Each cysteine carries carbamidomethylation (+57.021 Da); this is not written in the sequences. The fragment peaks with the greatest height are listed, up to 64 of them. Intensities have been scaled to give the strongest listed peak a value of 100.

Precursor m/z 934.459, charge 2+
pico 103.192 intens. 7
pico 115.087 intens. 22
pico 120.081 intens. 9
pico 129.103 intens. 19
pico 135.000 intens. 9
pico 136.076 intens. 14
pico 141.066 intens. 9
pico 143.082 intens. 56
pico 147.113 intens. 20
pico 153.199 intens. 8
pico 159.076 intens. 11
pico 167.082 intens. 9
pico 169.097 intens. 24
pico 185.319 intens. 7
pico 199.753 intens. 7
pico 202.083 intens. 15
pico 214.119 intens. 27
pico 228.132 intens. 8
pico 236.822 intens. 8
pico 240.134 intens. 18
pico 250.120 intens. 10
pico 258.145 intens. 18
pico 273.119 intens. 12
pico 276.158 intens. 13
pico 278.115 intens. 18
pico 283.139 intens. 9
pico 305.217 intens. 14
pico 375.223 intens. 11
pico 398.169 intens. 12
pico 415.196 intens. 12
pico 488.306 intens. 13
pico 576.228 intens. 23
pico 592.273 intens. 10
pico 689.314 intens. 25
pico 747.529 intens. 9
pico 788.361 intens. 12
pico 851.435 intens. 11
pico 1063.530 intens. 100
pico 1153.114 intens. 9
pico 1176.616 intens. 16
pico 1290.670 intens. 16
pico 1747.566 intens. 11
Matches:
- AAASNYNLPDFTDLVEK 0.99
PTMs: none
Matched intensity: 76%
Bonds covered: 10 of 16
Organism: Cupriavidus necator
Measured neutral mass: 1866.903 Da
Residues the ladder does not order: S4-N5, P9-D13
Annotation: 147.113 is y1; 276.158 is y2; 375.223 is y3; 488.306 is y4; 1063.530 is y9; 1176.616 is y10; 1290.670 is y11; 143.082 is b2; 214.119 is b3; 415.196 is b5; 129.103 is y1-H2O; 258.145 is y2-H2O; 283.139 is b4-H2O; 398.169 is b5-NH3; 788.361 is b8-NH3; 115.087 is a2; 141.066 is int AS-H2O; 159.076 is int AS; 202.083 is int SN; 250.120 is int NY-CO; 273.119 is int ASN; 278.115 is int NY; 576.228 is int PDFTD; 689.314 is int PDFTDL; 120.081 is imm F; 136.076 is imm Y

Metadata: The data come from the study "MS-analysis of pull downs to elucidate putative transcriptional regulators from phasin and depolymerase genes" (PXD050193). Material from Cupriavidus necator H16 was analysed. Experimental condition: strain: Re2058/pCB113 (derived from H16); material: promoter pull-down eluate from crude protein extract; medium: mineral salts medium with canola oil and urea; treatment: promoter DNA pull-down. Digested with trypsin. Spectrometer: Q Exactive HF. Fragment m/z values are singly charged equivalents where a charge could be assigned, and as recorded otherwise.